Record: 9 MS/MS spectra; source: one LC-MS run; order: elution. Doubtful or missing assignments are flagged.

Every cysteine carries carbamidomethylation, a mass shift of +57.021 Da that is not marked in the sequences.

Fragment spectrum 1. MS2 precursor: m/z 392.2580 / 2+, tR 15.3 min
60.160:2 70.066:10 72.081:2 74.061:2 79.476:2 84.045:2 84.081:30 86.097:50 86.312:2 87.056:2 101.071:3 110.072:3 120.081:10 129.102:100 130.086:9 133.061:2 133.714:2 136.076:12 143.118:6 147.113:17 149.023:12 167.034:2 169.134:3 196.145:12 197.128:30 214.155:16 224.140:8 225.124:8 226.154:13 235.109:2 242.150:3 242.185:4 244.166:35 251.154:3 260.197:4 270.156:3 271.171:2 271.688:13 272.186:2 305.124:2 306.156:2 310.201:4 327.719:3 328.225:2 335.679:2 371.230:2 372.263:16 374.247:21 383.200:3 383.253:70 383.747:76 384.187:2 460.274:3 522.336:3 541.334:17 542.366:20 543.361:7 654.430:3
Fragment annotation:
- 147.113: y1
- 260.197: y2
- 541.334: y5
- 271.171: y5^2
- 242.185: b2
- 129.102: y1-18
- 130.086: y1-17
- 70.066: imm P
- 84.081: imm K-17
- 86.097: imm L/I
Best hit: KIPSPLK selected as M+1
Confidence: low, 40%
Other possibilities: QLGLKPK (very low, 25%)
Measured neutral mass: 782.501 Da (M+1 peak)

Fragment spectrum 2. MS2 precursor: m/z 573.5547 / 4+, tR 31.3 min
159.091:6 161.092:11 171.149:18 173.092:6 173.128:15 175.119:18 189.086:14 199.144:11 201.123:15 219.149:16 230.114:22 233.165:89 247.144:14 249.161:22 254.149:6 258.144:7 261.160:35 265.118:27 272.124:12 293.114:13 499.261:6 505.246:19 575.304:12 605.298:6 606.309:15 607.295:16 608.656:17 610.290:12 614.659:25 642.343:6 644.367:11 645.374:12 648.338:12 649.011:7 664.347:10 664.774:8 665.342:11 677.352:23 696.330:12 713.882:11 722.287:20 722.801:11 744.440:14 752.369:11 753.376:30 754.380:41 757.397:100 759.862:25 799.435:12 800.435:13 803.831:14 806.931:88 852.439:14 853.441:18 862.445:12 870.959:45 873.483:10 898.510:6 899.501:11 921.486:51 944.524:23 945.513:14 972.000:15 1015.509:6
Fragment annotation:
- 175.119: y1
- 696.330: y5
- 664.347: y10^2
- 713.882: y11^2
- 757.397: y12^2
- 806.931: y13^2
- 870.959: y14^2
- 921.486: y15^2
- 614.659: y15^3
- 972.000: y16^2
- 648.338: y16^3
- 677.352: y17^3
- 261.160: b2
- 608.656: b16^3
- 862.445: y14-17^2
- 945.513: b9-18
- 233.165: a2
- 161.092: internal-ST-28
- 189.086: internal-ST
- 230.114: internal-TQ
- 265.118: internal-YE-28
- 293.114: internal-YE
Best hit: LFSTTQVSVRPLQHTQYER selected as M+1
Confidence: high, 99%
Elemental formula: C101H160N30O31 | Bonds covered: 11 of 18 | Measured neutral mass: 2290.190 Da (M+1 peak)

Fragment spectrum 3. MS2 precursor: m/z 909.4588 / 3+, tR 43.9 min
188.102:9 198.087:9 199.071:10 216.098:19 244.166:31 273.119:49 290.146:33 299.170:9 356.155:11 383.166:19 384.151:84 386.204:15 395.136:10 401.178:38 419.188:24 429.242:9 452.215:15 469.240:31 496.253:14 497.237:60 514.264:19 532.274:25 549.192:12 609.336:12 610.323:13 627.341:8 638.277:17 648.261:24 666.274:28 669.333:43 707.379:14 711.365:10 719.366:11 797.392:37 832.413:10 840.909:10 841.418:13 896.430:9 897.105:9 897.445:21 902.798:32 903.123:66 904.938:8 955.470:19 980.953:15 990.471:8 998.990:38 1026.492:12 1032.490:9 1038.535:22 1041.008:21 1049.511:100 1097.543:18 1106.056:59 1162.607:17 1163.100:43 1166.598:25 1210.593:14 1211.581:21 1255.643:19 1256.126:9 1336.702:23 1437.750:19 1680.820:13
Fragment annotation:
- 290.146: y2
- 419.188: y3
- 532.274: y4
- 669.333: y5
- 797.392: y6
- 1038.535: y8
- 1166.598: y9
- 1336.702: y11
- 1437.750: y12
- 1680.820: y14
- 840.909: y14^2
- 904.938: y15^2
- 955.470: y16^2
- 998.990: y17^2
- 1049.511: y18^2
- 1106.056: y19^2
- 1162.607: y20^2
- 216.098: b2
- 273.119: b3
- 401.178: b4
- 514.264: b5
- 627.341: b6
- 832.413: y14-17^2
- 896.430: y15-17^2
- 990.471: y17-17^2
- 1041.008: y18-17^2
- 1097.543: y19-17^2
- 198.087: b2-18
- 199.071: b2-17
- 383.166: b4-18
- 384.151: b4-17
- 496.253: b5-18
- 497.237: b5-17
- 609.336: b6-18
- 610.323: b6-17
- 711.365: b7-17
- 188.102: a2
- 902.798: precursor-18^3
- 903.123: precursor-17^3
- 299.170: internal-GQI
- 386.204: internal-SGQI
- 841.418: y14^2+i
- 1163.100: y20^2+i
Best hit: QSGQIITSTQNETGLQQIQHLEDR selected as M+2
Confidence: high, 99%
Elemental formula: C112H186N36O43 | Bonds covered: 18 of 23 | Measured neutral mass: 2725.355 Da (M+2 peak)

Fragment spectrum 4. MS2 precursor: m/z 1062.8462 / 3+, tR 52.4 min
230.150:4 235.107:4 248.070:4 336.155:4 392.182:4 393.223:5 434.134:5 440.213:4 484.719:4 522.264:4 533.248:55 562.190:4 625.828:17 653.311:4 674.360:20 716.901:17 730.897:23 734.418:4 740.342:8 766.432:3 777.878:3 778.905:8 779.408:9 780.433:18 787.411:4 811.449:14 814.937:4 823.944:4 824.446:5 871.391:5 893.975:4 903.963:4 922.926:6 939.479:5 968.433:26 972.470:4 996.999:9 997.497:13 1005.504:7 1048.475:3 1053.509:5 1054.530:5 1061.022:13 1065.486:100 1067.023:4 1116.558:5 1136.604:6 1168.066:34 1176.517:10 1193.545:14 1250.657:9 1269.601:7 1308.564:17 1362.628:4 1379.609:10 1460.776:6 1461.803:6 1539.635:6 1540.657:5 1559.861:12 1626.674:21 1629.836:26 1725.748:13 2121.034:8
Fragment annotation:
- 393.223: y3
- 522.264: y4
- 653.311: y5
- 740.342: y6
- 871.391: y7
- 968.433: y8
- 484.719: y8^2
- 1065.486: y9
- 533.248: y9^2
- 1193.545: y10
- 1308.564: y11
- 1379.609: y12
- 1539.635: y13
- 1626.674: y14
- 1725.748: y15
- 235.107: b2
- 336.155: b3
- 811.449: b7
- 1136.604: b10
- 1250.657: b11
- 625.828: b11^2
- 674.360: b12^2
- 1460.776: b13
- 730.897: b13^2
- 1559.861: b14
- 780.433: b14^2
- 823.944: b15^2
- 903.963: b16^2
- 939.479: b17^2
- 996.999: b18^2
- 2121.034: b19
- 1061.022: b19^2
- 1048.475: y9-17
- 1176.517: y10-17
- 1629.836: b15-17
- 814.937: b15-18^2
- 230.150: internal-TK
- 248.070: internal-SC
- 434.134: internal-SCAD
- 440.213: internal-PIDN
- 824.446: b15^2+i
- 997.497: b18^2+i
Best hit: YATKPIHPIDNPIVSCADQPPMSMEAFR selected as M+1
Confidence: high, 99%
Elemental formula: C140H217N37O42S3 | Bonds covered: 19 of 27 | Measured neutral mass: 3185.517 Da (M+1 peak)

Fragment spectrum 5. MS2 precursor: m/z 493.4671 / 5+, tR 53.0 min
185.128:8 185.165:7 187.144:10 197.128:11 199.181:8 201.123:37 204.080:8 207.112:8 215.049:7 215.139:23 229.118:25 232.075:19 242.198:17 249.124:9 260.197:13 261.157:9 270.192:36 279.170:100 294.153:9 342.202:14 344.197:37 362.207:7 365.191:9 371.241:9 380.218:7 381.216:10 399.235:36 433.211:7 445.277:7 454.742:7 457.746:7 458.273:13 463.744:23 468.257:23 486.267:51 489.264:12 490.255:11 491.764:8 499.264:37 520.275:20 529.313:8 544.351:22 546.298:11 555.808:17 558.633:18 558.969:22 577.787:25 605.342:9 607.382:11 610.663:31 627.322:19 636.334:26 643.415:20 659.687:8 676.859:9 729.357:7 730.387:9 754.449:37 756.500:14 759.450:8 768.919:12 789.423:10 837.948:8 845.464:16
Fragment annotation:
- 260.197: y2
- 187.144: y3^2
- 845.464: y7
- 491.764: y8^2
- 520.275: y9^2
- 577.787: y10^2
- 627.322: y11^2
- 676.859: y12^2
- 489.264: y13^3
- 768.919: y14^2
- 558.633: y15^3
- 610.663: y17^3
- 659.687: y18^3
- 270.192: b2
- 399.235: b3
- 486.267: b4
- 789.423: b7
- 463.744: b8^2
- 499.264: b9^2
- 555.808: b10^2
- 605.342: b11^2
- 468.257: b4-18
- 454.742: b8-18^2
- 490.255: b9-18^2
- 242.198: a2
- 371.241: a3
- 458.273: a4
- 185.128: internal-AI
- 201.123: internal-VE-28
- 229.118: internal-VE
- 365.191: internal-GVHA
- 558.969: y15^3+i
Best hit: RIESFGVHAIVVDGHDVEELIK selected as M+1
Confidence: high, 99%
Elemental formula: C110H176N30O34 | Bonds covered: 15 of 21 | Measured neutral mass: 2462.299 Da (M+1 peak)

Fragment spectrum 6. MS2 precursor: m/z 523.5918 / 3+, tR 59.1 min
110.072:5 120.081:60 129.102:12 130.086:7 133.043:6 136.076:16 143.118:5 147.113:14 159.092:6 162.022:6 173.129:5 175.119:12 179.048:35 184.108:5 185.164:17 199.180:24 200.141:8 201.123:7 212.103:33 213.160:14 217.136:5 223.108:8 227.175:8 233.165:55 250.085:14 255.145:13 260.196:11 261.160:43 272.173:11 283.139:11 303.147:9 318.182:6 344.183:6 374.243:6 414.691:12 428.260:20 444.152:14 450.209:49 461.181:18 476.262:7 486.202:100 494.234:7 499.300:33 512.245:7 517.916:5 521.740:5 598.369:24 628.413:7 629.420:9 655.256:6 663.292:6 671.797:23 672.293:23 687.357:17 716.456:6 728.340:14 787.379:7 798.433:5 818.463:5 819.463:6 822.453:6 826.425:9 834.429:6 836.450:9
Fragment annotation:
- 175.119: y1
- 272.173: y2
- 428.260: y4
- 499.300: y5
- 598.369: y6
- 671.797: y12^2
- 728.340: y13^2
- 227.175: b2
- 255.145: y2-17
- 663.292: y12-17^2
- 199.180: a2
- 517.916: precursor-17^3
- 120.081: imm F
- 672.293: y12^2+i
Best hit: LIGQQFMDVAGVPR and a calcium ion in place of two protons (+37.947 Da), position not fixed by the fragments
Confidence: fairly high, 90%
Measured neutral mass: 1567.754 Da

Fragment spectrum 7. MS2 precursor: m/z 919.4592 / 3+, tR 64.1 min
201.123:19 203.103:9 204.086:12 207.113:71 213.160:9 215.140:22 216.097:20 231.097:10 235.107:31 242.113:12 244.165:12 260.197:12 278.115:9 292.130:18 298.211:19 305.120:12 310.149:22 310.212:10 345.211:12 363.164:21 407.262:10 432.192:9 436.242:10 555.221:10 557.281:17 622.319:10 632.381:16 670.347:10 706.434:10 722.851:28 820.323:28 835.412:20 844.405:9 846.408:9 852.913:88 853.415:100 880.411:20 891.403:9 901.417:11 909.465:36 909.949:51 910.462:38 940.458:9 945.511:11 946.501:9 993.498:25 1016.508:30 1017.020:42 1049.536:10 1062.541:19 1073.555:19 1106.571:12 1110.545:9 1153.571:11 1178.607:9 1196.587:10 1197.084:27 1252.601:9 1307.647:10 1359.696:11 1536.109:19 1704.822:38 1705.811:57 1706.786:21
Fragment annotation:
- 260.197: y2
- 407.262: y3
- 1178.607: y10
- 1307.647: y11
- 722.851: y12^2
- 1704.822: y14
- 852.913: y14^2
- 909.465: y15^2
- 1016.508: y17^2
- 1196.587: y20^2
- 235.107: b2
- 363.164: b3
- 1705.811: b14
- 853.415: b14^2
- 432.192: b4-18
- 844.405: b14-18^2
- 880.411: b15-17^2
- 207.113: a2
- 201.123: internal-SL
- 215.140: internal-LT
- 216.097: internal-QS
- 292.130: internal-YQ
- 1197.084: y20^2+i
Best hit: AYQSCLTIIPYHEEAQNSLEFLK selected as M+2
Confidence: high, 98%
Elemental formula: C124H188N30O39S | Bonds covered: 11 of 22 | Measured neutral mass: 2755.356 Da (M+2 peak)

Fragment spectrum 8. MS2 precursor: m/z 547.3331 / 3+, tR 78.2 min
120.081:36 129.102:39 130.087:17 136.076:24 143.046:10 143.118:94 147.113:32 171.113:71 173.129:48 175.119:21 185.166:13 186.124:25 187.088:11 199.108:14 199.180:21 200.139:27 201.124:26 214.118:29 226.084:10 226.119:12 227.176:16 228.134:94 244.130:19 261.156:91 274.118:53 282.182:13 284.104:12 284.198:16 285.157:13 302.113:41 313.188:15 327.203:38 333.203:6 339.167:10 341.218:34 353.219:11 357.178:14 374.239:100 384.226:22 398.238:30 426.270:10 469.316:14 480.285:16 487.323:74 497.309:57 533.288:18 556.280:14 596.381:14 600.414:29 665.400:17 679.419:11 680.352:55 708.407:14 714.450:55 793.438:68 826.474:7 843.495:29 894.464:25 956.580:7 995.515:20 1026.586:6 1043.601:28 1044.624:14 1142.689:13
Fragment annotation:
- 147.113: y1
- 261.156: y2
- 374.239: y3
- 487.323: y4
- 600.414: y5
- 714.450: y6
- 843.495: y7
- 956.580: y8
- 1043.601: y9
- 1142.689: y10
- 171.113: b2
- 284.198: b3
- 398.238: b4
- 497.309: b5
- 596.381: b6
- 129.102: y1-18
- 130.087: y1-17
- 244.130: y2-17
- 469.316: y4-18
- 826.474: y7-17
- 1026.586: y9-17
- 480.285: b5-17
- 665.400: b7-18
- 143.118: a2
- 173.129: internal-SL-28
- 186.124: internal-NV-28
- 199.180: internal-LI-28
- 200.139: internal-IN-28
- 201.124: internal-SL
- 214.118: internal-NV
- 227.176: internal-LI
- 228.134: internal-IN
- 313.188: internal-NVV
- 327.203: internal-VIN
- 339.167: internal-LEN-18
- 341.218: internal-NLI
- 357.178: internal-LEN
- 426.270: internal-VINV
Best hit: AVINVVSLENLIINK selected as M+1
Confidence: high, 99%
Elemental formula: C74H131N19O22 | Bonds covered: 13 of 14 | Measured neutral mass: 1638.977 Da (M+1 peak)

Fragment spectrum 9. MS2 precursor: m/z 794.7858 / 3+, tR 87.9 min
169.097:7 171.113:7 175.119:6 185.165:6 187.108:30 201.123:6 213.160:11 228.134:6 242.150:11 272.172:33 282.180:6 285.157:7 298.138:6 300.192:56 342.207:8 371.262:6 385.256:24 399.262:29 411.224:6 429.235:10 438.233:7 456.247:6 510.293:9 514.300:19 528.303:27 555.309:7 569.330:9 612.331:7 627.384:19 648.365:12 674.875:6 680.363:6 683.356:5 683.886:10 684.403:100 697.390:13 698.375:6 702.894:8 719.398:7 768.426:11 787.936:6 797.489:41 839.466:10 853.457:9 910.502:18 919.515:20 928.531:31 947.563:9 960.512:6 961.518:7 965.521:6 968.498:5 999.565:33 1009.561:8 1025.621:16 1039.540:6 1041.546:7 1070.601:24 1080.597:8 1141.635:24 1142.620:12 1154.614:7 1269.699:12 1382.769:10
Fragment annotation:
- 175.119: y1
- 272.172: y2
- 385.256: y3
- 514.300: y4
- 627.384: y5
- 684.403: y6
- 797.489: y7
- 928.531: y8
- 999.565: y9
- 1070.601: y10
- 1141.635: y11
- 1269.699: y12
- 187.108: b2
- 300.192: b3
- 399.262: b4
- 528.303: b5
- 698.375: b7
- 169.097: b2-18
- 282.180: b3-18
- 510.293: b5-18
- 680.363: b7-18
- 171.113: internal-IG
- 185.165: internal-VL-28
- 201.123: internal-TV
- 213.160: internal-VL
- 242.150: internal-LQ
Best hit: SVLVEP[Oxidation]GTTVLQAAAMIGIEIPR selected as M+1
Confidence: fairly high, 90%
Elemental formula: C105H181N27O33S | Bonds covered: 17 of 22 | Measured neutral mass: 2381.336 Da (M+1 peak)

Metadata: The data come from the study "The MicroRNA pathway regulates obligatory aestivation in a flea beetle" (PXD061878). Material from Psylliodes chrysocephalus was analysed. Sample conditions: material: whole body, adult females (pool of 4). Protease: trypsin. Instrument: Q Exactive (fragmentation by HCD).